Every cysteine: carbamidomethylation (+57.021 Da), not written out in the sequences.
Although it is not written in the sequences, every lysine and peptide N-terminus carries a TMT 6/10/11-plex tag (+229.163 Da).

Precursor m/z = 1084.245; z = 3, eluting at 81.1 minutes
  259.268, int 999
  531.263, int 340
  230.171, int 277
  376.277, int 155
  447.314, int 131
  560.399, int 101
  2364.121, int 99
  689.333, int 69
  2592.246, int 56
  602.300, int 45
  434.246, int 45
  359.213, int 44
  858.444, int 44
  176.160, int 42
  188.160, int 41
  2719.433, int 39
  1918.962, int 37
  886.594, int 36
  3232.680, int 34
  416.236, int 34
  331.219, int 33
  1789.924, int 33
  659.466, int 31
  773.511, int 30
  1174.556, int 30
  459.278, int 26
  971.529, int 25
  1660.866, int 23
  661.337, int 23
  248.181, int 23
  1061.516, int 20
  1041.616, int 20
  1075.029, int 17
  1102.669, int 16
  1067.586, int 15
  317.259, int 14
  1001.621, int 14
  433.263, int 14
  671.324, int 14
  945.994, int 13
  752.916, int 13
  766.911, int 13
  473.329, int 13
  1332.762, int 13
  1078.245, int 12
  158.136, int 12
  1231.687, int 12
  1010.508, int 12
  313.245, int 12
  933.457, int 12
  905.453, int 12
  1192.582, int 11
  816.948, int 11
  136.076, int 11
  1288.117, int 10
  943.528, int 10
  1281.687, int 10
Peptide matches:
* EGN(deam)ASPFQNKQEETETDLNVLAK | 99%
Cleavages seen: 20 of 22
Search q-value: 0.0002
Source protein: Uncharacterized protein YjoA (yjoA, O34334)
Taxon: Bacillus subtilis
Order not shown by the fragments: P6-F7, N9-K10
Annotated peaks: {"whole tag": 230.171, "a1": 331.219, "b1": 359.213, "y1": 376.277, "b2": 416.236, "y2": 447.314, "b3": 531.263, "y3": 560.399, "b4": 602.300, "y4": 659.466, "a5": 661.337, "b5-H2O": 671.324, "b5": 689.333, "b10^2+": 766.911, "y5": 773.511, "y6": 886.594, "a7": 905.453, "b7": 933.457, "y7": 1001.621, "b14^2+": 1010.508, "b8": 1061.516, "b15^2+": 1075.029, "precursor-H2O^3+": 1078.245, "y8": 1102.669, "b17-NH3^2+": 1174.556, "y18^2+": 1281.687, "b19-NH3^2+": 1288.117, "y10": 1332.762, "b11": 1660.866, "b12": 1789.924, "b13": 1918.962, "b19": 2592.246}

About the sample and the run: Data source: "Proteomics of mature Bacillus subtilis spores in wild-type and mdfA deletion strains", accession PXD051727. The biological material was derived from Bacillus subtilis PY79. Recorded for this sample: strain: PY79; material: mature spores; extract: high pH reversed-phase peptide fraction; fraction: 3. Enzymatic digestion was performed using trypsin. MS/MS acquired on Orbitrap Fusion.